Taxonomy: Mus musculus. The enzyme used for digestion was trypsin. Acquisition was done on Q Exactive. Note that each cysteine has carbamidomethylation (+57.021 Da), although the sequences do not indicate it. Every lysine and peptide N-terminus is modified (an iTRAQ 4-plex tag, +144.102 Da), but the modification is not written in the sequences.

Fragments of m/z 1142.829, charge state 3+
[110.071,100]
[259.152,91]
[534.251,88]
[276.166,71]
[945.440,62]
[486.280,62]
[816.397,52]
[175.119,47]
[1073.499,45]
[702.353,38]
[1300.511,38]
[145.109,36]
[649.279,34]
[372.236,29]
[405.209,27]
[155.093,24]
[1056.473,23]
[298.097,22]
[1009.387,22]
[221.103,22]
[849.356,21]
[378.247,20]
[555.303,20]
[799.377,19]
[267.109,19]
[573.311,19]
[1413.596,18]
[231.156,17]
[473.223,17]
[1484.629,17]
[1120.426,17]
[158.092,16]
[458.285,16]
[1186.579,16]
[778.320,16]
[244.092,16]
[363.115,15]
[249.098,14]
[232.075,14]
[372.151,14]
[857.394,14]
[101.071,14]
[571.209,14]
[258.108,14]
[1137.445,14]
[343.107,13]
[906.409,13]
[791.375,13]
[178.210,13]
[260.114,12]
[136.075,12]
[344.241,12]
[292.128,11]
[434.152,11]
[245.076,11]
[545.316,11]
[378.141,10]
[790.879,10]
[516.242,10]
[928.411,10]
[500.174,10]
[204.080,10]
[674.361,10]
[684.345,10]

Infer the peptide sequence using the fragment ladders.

The precursor m/z of 1142.829 at charge 3+ translates to a neutral mass of 3425.465 Da.

The y-ion series, read from the C-terminus, with a start of 19.018 (water plus a proton):
y1 175.119: +156.101 = R
y2 276.166: +101.047 = T
y3 405.209: +129.043 = E
y4 534.251: +129.042 = E
y5 649.279: +115.028 = D
y6 778.320: +129.041 = E
y7 849.356: +71.036 = A
y8 1009.387: +160.031 = C(+57.02)
y9 1137.445: +128.058 = Q
y10 1300.511: +163.066 = Y
y11 1413.596: +113.085 = L/I
y12 1484.629: +71.033 = A
Delta mass, final y ion to intact peptide (MH+): 1941.84 = an open gap

b series | from N-terminus | start H+ (1.007):
b1 259.152: +258.145 = N with the terminal +144.10
b2 372.236: +113.084 = L/I
b3 486.280: +114.044 = N
b4 573.311: +87.031 = S
b5 702.353: +129.042 = E
b6 816.397: +114.044 = N
b7 945.440: +129.043 = E
b8 1073.499: +128.059 = Q
b9 1186.579: +113.080 = L/I

Joining the ladders at b 1186.579 and y 1484.629: 756.27 = an open gap

Reading, N- to C-terminus: NLNSENEQL[756.27 Da]ALYQCAEDEETR (unresolved stretches are given as masses). I and L are not distinguished.

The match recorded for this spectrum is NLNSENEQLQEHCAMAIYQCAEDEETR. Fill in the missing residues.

756.27 = QEHC(cam)AM (calculated 756.268)
Whole peptide: calculated 3425.468 Da, measured 3425.465.

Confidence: 0.99
Identified fragments: imm(Q) (101.071); imm(H) (110.071); imm(Y) (136.075); intact tag (145.109); y1-NH3 (158.092); y1 (175.119); int. CA-CO (204.080); a1 (231.156); int. CA (232.075); int. EN (244.092); int. ED (245.076); int. EH-H2O (249.098); int. EQ (258.108); b1 (259.152); int. EH (267.109); y2 (276.166); int. YQ (292.128); int. HC (298.097); a2 (344.241); int. CAM (363.115); int. NEQ (372.151); b2 (372.236); y3 (405.209); int. CAMA (434.152); a3 (458.285); b3 (486.280); int. HCAM (500.174); y4-H2O (516.242); y4 (534.251); a4 (545.316); b4-H2O (555.303); b4 (573.311); y5 (649.279); a5 (674.361); b5-H2O (684.345); b5 (702.353); y6 (778.320); b12++ (790.879); b12++ isotope (791.375); b6-NH3 (799.377); b6 (816.397); y7 (849.356); b14++ (906.409); b7-NH3 (928.411); b7 (945.440); y8 (1009.387); b8-NH3 (1056.473); b8 (1073.499); y9-NH3 (1120.426); y9 (1137.445); b9 (1186.579); y10 (1300.511); y11 (1413.596); y12 (1484.629)